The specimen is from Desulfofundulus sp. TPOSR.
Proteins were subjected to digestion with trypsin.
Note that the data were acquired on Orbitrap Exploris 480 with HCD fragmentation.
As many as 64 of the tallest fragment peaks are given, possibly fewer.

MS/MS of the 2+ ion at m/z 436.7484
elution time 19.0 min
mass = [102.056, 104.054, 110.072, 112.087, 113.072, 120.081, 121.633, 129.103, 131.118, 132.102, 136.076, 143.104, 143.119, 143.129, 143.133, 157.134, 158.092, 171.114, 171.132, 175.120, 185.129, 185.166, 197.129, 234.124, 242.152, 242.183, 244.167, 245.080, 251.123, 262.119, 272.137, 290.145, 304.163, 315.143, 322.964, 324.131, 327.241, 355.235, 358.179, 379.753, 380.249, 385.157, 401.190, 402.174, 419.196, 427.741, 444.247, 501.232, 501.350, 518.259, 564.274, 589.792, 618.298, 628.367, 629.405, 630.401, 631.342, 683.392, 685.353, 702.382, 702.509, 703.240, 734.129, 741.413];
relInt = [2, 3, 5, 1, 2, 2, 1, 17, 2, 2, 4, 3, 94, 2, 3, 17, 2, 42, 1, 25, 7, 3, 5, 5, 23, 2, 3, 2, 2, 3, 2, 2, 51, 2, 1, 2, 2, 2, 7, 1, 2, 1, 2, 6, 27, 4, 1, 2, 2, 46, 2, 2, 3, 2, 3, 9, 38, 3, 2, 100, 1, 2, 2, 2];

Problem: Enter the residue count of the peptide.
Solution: The peptide has 8 residues.

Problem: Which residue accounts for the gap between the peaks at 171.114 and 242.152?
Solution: The residue mass of alanine (A) is 71.037, which matches the gap of 71.038.

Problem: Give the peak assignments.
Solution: 102.056: E immonium, 112.087: R-NH3 immonium, 143.119: a2, 157.134: internal IA-CO, 158.092: y1-NH3, 171.114: b2, 175.120: y1, 185.129: internal IA, 242.152: b3, 245.080: internal DE, 251.123: y4-NH3++, 304.163: y2, 327.241: a4, 355.235: b4, 427.741: prec-H2O++, 501.232: y4-NH3, 518.259: y4, 631.342: y5, 685.353: y6-NH3, 702.382: y6

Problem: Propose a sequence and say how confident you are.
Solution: GIALVDER [very strong]

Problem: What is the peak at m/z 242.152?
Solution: m/z 242.152 is assigned as b3, that is, the first 3 residues (GIA), charge 1+.

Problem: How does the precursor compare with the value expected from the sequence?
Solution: The calculated m/z equals 436.7454; accordingly, the error equals +6.8 ppm.